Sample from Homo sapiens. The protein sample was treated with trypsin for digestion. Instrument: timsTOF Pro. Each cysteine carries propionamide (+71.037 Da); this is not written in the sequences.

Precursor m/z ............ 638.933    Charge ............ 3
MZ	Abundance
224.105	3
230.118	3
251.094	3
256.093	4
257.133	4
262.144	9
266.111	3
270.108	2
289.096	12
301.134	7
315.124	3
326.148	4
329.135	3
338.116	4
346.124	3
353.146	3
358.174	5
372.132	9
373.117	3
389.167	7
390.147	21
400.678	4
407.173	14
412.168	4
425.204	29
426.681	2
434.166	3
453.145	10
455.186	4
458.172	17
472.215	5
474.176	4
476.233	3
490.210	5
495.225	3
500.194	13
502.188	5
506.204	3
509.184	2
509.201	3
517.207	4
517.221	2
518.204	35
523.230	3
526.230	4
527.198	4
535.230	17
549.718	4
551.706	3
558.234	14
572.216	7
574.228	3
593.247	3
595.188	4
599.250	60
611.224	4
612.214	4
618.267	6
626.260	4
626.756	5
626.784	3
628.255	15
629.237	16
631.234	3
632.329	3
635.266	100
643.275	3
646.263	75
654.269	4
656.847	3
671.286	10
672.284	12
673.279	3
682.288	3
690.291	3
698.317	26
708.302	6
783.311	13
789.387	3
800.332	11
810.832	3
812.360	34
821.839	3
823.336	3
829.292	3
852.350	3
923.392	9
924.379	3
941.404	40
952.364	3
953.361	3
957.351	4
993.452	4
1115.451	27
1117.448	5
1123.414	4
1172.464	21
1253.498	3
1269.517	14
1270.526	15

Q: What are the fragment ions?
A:
262.144	y2 +DK
425.204	y3 +Y
599.250	y4 +C
698.317	y5 +V
812.360	y6 +N
941.404	y7 +E
1115.451	y8 +C
558.234	y8(2+)
1172.464	y9 +G
1269.517	y10 +P
635.266	y10(2+)
289.096	b2 +CN
390.147	b3 +T
518.204	b4 +Q
646.263	b5 +Q
800.332	b7 +PG
923.392	y7-H2O
924.379	y7-NH3
549.718	y8-NH3(2+)
626.260	y10-H2O(2+)
626.756	y10-NH3(2+)
690.291	y11-H2O(2+)
372.132	b3-H2O
373.117	b3-NH3
500.194	b4-H2O
628.255	b5-H2O
629.237	b5-NH3
783.311	b7-NH3
957.351	b8-NH3
490.210	a4
618.267	a5
338.116	int. CY
358.174	int. TQQ
453.145	int. CYD
458.172	int. PGCE
472.215	int. NTQQ
517.207	int. CENV
572.216	int. PGCEN
671.286	int. PGCENV
1270.526	y10 13C

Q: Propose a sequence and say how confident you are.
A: CNTQQPGCENVCYDK
Confidence: 0.99
Next best: nothing close

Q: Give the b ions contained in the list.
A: b2, b3, b4, b5 and b7.

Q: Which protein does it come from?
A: Gap junction alpha-1 protein (GJA1, P17302), residues 54 to 68.

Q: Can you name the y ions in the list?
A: y2, y3, y4, y5, y6, y7, y8, y9 and y10.